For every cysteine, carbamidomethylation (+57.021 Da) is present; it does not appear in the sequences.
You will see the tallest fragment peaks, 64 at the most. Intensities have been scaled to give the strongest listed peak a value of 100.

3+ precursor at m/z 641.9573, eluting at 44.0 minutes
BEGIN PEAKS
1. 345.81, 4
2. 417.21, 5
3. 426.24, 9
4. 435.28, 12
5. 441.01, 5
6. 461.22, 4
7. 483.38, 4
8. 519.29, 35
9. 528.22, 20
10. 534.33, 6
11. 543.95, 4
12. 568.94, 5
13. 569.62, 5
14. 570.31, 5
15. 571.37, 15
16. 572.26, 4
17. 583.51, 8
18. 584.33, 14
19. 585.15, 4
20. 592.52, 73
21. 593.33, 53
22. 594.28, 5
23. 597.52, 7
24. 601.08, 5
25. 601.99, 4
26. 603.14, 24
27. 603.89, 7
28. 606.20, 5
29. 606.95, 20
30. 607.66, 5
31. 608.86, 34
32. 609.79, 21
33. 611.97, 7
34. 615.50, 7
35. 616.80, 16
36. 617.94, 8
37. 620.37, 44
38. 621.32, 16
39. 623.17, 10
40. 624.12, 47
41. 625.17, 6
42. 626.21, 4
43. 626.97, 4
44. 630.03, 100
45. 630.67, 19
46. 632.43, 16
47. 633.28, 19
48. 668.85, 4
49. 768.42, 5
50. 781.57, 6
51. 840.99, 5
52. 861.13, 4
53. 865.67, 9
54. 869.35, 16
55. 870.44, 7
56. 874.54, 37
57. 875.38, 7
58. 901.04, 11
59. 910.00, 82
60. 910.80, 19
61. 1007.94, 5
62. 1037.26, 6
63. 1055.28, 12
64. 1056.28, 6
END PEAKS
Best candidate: KPASVSPTTPTS(ph)PTEGEAS 0.85; or KPASVSPTTPT(ph)SPTEGEAS 0.10
Modified residues: phosphorylation on S12
Formula: C77H127N20O35P
Calculated mass: 1922.8510 Da
Mass error: -0.5 ppm
Bond coverage: 6 of 18
Ions assigned (top candidate):
BEGIN PEAKS
1. 345.81, 4 <none>
2. 417.21, 5 <none>
3. 426.24, 9 <b9-18(2+)>
4. 435.28, 12 <b9(2+)>
5. 441.01, 5 <none>
6. 461.22, 4 <none>
7. 483.38, 4 <none>
8. 519.29, 35 <none>
9. 528.22, 20 <none>
10. 534.33, 6 <b11(2+)>
11. 543.95, 4 <none>
12. 568.94, 5 <b12-98(2+)>
13. 569.62, 5 <none>
14. 570.31, 5 <b6>
15. 571.37, 15 <none>
16. 572.26, 4 <none>
17. 583.51, 8 <none>
18. 584.33, 14 <none>
19. 585.15, 4 <none>
20. 592.52, 73 <none>
21. 593.33, 53 <none>
22. 594.28, 5 <none>
23. 597.52, 7 <none>
24. 601.08, 5 <none>
25. 601.99, 4 <none>
26. 603.14, 24 <none>
27. 603.89, 7 <none>
28. 606.20, 5 <none>
29. 606.95, 20 <none>
30. 607.66, 5 <none>
31. 608.86, 34 <none>
32. 609.79, 21 <none>
33. 611.97, 7 <none>
34. 615.50, 7 <none>
35. 616.80, 16 <none>
36. 617.94, 8 <none>
37. 620.37, 44 <none>
38. 621.32, 16 <none>
39. 623.17, 10 <none>
40. 624.12, 47 <none>
41. 625.17, 6 <none>
42. 626.21, 4 <none>
43. 626.97, 4 <none>
44. 630.03, 100 <none>
45. 630.67, 19 <none>
46. 632.43, 16 <none>
47. 633.28, 19 <none>
48. 668.85, 4 <none>
49. 768.42, 5 <b8>
50. 781.57, 6 <none>
51. 840.99, 5 <none>
52. 861.13, 4 <b18-98(2+)>
53. 865.67, 9 <none>
54. 869.35, 16 <b9>
55. 870.44, 7 <b9+i>
56. 874.54, 37 <b17(2+)>
57. 875.38, 7 <none>
58. 901.04, 11 <b18-18(2+)>
59. 910.00, 82 <b18(2+)>
60. 910.80, 19 <none>
61. 1007.94, 5 <none>
62. 1037.26, 6 <none>
63. 1055.28, 12 <y10>
64. 1056.28, 6 <y10+i>
END PEAKS

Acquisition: Sample species: Mus musculus. Conditions of this sample: material: hippocampus; time: 9 months of age; extract: TiO2-enriched phosphopeptides. Protein digestion was performed with trypsin. Acquisition details: instrument LTQ Orbitrap Elite, fragmentation CID. Fragment m/z values are accurate only to about 0.5.